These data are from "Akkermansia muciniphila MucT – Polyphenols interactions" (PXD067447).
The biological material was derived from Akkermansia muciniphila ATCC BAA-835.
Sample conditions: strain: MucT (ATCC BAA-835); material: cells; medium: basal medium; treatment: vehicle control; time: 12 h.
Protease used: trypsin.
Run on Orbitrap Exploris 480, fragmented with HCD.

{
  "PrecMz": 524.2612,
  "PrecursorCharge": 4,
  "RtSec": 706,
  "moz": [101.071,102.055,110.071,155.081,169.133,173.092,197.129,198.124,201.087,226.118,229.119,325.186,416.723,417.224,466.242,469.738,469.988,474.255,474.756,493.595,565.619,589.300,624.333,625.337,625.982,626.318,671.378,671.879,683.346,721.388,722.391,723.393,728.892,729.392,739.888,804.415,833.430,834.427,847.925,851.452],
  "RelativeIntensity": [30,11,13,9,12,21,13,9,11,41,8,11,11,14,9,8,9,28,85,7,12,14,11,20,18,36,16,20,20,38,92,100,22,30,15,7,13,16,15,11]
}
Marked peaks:
  101.07 immonium Q
  173.09 a2
  683.35 y11^2
  847.93 y14^2
  739.89 y12^2
  589.30 y15^3
  565.62 y14^3
  102.06 immonium E
  201.09 b2
  493.60 y12^3
  804.42 y13^2
Match: AEQASELASRQKEQAEYR
Confidence: 90%
Next best: none close
Mods: none; Elemental formula: C86H140N28O33; Theoretical neutral mass: 2093.0138 Da; Error: +0.9 ppm; Intensity explained: 18%; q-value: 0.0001; Residues the ladder does not order: A1-E2, A8-R18